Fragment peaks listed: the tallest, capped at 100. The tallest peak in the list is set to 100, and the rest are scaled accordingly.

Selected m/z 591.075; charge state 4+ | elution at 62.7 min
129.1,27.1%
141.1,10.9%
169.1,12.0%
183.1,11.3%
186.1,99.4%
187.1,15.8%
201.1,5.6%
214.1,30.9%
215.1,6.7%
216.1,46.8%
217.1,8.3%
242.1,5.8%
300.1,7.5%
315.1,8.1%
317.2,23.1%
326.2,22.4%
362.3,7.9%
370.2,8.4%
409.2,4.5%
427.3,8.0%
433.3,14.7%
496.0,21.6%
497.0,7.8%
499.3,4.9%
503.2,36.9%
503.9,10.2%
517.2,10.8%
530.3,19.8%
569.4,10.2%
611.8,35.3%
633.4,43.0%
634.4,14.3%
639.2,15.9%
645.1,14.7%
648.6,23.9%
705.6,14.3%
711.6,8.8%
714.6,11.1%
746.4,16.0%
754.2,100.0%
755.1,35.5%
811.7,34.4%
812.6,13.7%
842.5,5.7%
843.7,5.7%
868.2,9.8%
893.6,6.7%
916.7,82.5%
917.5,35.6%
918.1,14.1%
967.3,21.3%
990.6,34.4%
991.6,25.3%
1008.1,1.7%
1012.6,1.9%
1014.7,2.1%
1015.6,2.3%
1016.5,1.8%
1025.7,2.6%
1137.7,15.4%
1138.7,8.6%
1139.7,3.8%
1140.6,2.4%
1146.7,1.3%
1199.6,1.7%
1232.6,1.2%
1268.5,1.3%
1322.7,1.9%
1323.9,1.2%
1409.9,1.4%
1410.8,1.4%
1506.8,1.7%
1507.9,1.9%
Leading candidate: NVTNTPIDPSGKFPFISLASKK
P(correct): 99%
Molecular formula: C108H173N27O32
Intensity explained: 66%
Cleavages seen: 15 of 21
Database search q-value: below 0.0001
From protein: Signal-induced proliferation-associated 1-like protein 1 (Sipa1l1, Q8C0T5)
Measured neutral mass: 2360.271 Da
Order taken from the database: N1-V2, S10-K12, S17-L18, S20-K22
Fragment ions:
129.1 y_1-H2O
186.1 a_2
214.1 b_2
315.1 b_3
317.2 y_6^2+
362.3 y_3
433.3 y_4
496.0 y_9^2+
503.2 y_14^3+
530.3 b_5
569.4 y_10^2+
611.8 y_17^3+
633.4 y_6
634.4 y_6 isotope
645.1 y_18^3+
705.6 y_13^2+
746.4 y_7
754.2 y_14^2+
811.7 y_15^2+
868.2 y_16^2+
893.6 y_8
916.7 y_17^2+
967.3 y_18^2+
990.6 y_9
991.6 y_9 isotope
1137.7 y_10
1138.7 y_10 isotope
1409.9 y_13
1410.8 y_13 isotope
1506.8 y_14
1507.9 y_14 isotope

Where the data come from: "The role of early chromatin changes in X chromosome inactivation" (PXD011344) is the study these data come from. The specimen is from Mus musculus. Conditions of this sample: strain: TX1072 female embryonic stem cell line or derived clone; material: embryonic stem cell nuclear extract; extract: anti-FLAG immunoprecipitation, on-bead digest. Proteolysis: trypsin. Which instrument and fragmentation? Orbitrap Fusion and HCD. MS2 resolution: low (0.5 m/z tolerance).